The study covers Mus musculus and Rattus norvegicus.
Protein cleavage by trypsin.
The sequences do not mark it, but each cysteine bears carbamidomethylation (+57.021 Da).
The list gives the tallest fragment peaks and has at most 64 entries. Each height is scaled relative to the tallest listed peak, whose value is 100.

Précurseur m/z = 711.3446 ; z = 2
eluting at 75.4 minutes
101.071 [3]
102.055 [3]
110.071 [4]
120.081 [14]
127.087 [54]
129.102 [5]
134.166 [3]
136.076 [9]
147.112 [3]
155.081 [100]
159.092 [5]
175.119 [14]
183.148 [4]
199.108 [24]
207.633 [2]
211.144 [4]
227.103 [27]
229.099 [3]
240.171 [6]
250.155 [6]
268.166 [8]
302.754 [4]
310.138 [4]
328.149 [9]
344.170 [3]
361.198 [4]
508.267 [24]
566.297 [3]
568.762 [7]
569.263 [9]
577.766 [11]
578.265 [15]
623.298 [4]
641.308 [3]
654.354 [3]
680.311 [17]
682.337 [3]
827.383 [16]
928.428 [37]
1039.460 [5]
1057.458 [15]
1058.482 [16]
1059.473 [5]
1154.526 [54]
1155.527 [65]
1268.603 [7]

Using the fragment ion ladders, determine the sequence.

At charge 2+, a precursor m/z of 711.3446 gives a neutral mass of 1420.675 Da.

The y ladder begins at 19.018 (water plus a proton) and is read from the C-terminus:
y1 175.119: +156.101 = R
y2 361.198: +186.079 = W
y3 508.267: +147.069 = F
y4 623.298: +115.031 = D
y5 680.311: +57.013 = G
y6 827.383: +147.072 = F
y7 928.428: +101.045 = T
y9 1154.526: +226.098 = a gap that could be E + P
From the last y ion to the whole peptide (MH+): 267.16 = an unresolved gap

Series: b; read from: N-terminus; start: a proton (1.007):
b2 155.081: +154.074 = a gap that could be G + P
b3 268.166: +113.085 = L/I

These singly charged ions give only part of the sequence: [gap 154.074]L[gap 226.098]TFGDFWR. L stands for leucine or isoleucine, which have the same mass.

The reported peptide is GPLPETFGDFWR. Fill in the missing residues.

154.074: GP, 154.074 by calculation
226.098: PE, 226.095 by calculation
The peptide's calculated mass is 1420.678 Da.

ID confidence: 99%
Ion assignments:
b2 155.081
y9 isotope 1155.527
a2 127.087
y9 1154.526
y7 928.428
int. PE 227.103
y3 508.267
int. PE-CO 199.108
y5 680.311
y6 827.383
y9++ isotope 578.265
y1 175.119
immonium F 120.081
y9++ 577.766
int. PET 328.149
y9-H2O++ isotope 569.263
b3 268.166
y9-H2O++ 568.762
a3 240.171
b3-H2O 250.155
immonium W 159.092
y8-H2O 1039.460
y4 623.298
int. PET-H2O 310.138
int. PL-CO 183.148
y2 361.198
int. PL 211.144
immonium E 102.055
y2-NH3 344.170